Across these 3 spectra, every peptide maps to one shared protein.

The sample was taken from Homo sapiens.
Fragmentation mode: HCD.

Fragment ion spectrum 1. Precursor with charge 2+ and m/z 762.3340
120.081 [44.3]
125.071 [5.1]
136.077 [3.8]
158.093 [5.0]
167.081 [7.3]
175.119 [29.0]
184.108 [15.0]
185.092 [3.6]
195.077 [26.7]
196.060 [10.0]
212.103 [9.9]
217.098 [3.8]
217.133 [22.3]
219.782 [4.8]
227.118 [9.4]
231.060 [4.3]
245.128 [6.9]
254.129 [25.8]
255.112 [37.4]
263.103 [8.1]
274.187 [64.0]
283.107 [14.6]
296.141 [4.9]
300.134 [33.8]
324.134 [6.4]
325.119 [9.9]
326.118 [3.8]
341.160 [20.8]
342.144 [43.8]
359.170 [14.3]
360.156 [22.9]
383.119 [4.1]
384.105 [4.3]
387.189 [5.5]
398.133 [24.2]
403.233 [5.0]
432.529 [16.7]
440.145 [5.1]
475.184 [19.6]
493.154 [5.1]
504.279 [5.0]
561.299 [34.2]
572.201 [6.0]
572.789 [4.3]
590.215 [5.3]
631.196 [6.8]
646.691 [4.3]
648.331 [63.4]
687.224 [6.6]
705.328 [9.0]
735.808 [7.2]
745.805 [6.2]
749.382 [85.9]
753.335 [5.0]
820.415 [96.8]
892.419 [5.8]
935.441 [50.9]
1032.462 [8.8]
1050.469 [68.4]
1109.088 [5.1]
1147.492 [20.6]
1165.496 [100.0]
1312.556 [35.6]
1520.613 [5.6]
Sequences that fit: {"NPFDDDATSGTEVR": "almost certain, 99%"}
Interpreted peaks:
y11: 1165.496
y8: 820.415
y7: 749.382
y10: 1050.469
y2: 274.187
y6: 648.331
y9: 935.441
imm(F): 120.081
b3-NH3: 342.144
y12: 1312.556
y5: 561.299
y1: 175.119
b2-NH3: 195.077
int. PFD: 360.156
int. PF-CO: 217.133
b3-H2O: 341.160
y11-H2O: 1147.492
int. PFDD: 475.184
a2: 184.108
b3: 359.170
b2: 212.103
y10-H2O: 1032.462
int. FD: 263.103
int. PF: 245.128
b6-NH3: 687.224
b5-NH3: 572.201
int. GTEV: 387.189
int. FDDD: 493.154
y3: 403.233
y4: 504.279
y1-NH3: 158.093
precursor-H2O++: 753.335
int. DD: 231.060

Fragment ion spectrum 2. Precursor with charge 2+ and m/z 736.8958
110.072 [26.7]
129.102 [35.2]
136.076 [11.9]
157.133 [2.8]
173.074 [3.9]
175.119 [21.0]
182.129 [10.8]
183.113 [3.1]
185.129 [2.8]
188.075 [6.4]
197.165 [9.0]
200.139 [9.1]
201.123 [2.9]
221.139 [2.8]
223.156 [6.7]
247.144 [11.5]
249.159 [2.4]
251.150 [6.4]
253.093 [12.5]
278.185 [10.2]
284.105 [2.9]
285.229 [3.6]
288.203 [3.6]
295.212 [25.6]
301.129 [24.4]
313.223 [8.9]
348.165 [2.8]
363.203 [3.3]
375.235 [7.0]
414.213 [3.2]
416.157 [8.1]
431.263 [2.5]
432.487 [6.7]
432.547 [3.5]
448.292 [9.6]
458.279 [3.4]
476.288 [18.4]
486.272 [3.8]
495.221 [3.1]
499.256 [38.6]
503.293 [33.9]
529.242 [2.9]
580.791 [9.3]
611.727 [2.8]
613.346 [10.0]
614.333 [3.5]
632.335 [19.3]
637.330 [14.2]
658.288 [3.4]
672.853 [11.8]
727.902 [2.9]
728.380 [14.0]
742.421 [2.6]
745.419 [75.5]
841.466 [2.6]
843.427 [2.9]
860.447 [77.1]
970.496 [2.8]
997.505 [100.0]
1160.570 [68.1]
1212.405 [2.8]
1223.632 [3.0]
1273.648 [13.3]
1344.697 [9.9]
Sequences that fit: {"KAIYHDLEQSIR": "almost certain, 99%"}
Interpreted peaks:
y8: 997.505
y7: 860.447
y6: 745.419
y9: 1160.570
y8++: 499.256
y4: 503.293
imm(H): 110.072
b3-H2O: 295.212
int. YH: 301.129
y1: 175.119
y5: 632.335
b4: 476.288
y10++: 637.330
b6: 728.380
y10: 1273.648
int. HD: 253.093
imm(Y): 136.076
y11++: 672.853
b2-H2O: 182.129
b5: 613.346
y11: 1344.697
a4: 448.292
y9++: 580.791
b2: 200.139
b3: 313.223
int. YHD: 416.157
y3: 375.235
y2: 288.203
a3: 285.229
b4-H2O: 458.279
int. IYH: 414.213
int. HDLE: 495.221
b2-NH3: 183.113
int. IYHD: 529.242
y7-NH3: 843.427
int. SI: 201.123
b8: 970.496
int. AI: 185.129
int. AI-CO: 157.133

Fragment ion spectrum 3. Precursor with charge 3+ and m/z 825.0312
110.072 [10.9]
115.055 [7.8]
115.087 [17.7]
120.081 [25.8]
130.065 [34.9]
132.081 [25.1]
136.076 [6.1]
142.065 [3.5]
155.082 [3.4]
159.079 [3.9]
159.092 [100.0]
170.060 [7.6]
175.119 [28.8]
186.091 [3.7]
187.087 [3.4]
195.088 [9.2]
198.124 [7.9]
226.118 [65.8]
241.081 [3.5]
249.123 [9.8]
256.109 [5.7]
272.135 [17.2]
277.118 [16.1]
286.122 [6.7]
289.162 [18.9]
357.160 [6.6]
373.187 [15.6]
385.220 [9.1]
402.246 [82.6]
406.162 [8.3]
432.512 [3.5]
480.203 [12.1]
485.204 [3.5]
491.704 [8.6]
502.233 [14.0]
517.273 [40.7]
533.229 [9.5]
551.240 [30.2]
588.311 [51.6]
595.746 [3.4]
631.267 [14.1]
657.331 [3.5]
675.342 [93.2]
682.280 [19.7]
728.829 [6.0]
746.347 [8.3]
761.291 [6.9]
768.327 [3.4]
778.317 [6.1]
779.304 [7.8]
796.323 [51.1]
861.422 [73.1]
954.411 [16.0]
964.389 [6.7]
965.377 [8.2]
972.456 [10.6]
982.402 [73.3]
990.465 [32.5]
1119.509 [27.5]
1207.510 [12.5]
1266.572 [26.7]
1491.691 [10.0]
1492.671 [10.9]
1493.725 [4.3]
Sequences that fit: {"HGPGMAMNWPQFEEWSADLNR": "almost certain, 99%"}
Interpreted peaks:
imm(W): 159.092
y6: 675.342
y3: 402.246
b9: 982.402
y7: 861.422
int. PQ: 226.118
y5: 588.311
b8: 796.323
y4: 517.273
y8: 990.465
b6: 551.240
y1: 175.119
y9: 1119.509
y10: 1266.572
imm(F): 120.081
b7: 682.280
y2: 289.162
y2-NH3: 272.135
int. FE: 277.118
a9: 954.411
int. PQF: 373.187
int. PQFE: 502.233
b11: 1207.510
b5: 480.203
imm(H): 110.072
y8-H2O: 972.456
y12: 1491.691
int. FE-CO: 249.123
b6-H2O: 533.229
b2: 195.088
y3-NH3: 385.220
b9++: 491.704
int. FEE: 406.162
y12++: 746.347
b9-NH3: 965.377
int. PQ-CO: 198.124
b8-NH3: 779.304
int. PGM: 286.122
b9-H2O: 964.389
int. PGMA: 357.160
b8-H2O: 778.317
y6-H2O: 657.331
int. GP: 155.082
b11-NH3++: 595.746
a8: 768.327

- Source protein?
  Protein kinase C and casein kinase substrate in neurons protein 2 (PACSIN2, Q9UNF0).

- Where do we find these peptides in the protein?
  KAIYHDLEQSIR (264-275), HGPGMAMNWPQFEEWSADLNR (290-310), NPFDDDATSGTEVR (417-430).

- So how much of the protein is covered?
  47 out of 486 residues (10%).